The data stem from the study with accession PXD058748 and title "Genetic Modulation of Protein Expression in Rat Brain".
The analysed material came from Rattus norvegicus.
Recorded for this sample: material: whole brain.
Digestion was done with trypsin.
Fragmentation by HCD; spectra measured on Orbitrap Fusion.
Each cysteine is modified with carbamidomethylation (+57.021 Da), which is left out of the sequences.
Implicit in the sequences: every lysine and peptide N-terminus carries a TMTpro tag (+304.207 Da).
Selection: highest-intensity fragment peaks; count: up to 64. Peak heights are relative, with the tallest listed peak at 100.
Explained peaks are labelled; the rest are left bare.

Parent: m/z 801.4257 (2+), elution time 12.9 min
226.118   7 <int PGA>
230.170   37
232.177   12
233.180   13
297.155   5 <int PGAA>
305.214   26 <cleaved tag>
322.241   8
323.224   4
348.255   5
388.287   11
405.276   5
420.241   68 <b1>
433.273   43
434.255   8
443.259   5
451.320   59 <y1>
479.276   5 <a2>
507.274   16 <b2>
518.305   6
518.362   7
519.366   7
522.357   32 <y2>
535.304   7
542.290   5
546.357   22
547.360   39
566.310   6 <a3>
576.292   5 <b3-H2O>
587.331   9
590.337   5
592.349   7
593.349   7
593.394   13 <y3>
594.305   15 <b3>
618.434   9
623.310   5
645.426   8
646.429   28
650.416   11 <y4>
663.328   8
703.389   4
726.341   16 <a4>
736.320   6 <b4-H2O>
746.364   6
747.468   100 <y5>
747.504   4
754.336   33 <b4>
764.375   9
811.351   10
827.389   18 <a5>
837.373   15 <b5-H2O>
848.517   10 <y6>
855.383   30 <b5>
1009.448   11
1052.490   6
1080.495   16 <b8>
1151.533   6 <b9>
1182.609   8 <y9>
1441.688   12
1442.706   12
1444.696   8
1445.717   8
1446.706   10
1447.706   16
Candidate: DSSCTPGAAK
Posterior probability: 0.99
Alternative assignments: none close
Modified residues: only the fixed ones | Calculated mass: 1600.8376 Da | Error: -0.5 ppm | Protein match: Potassium/sodium hyperpolarization-activated cyclic nucleotide-gated channel 2 (Hcn2, Q9JKA9) | Protein positions: 66-75 | Taxon: Rattus norvegicus | Order not shown by the fragments: none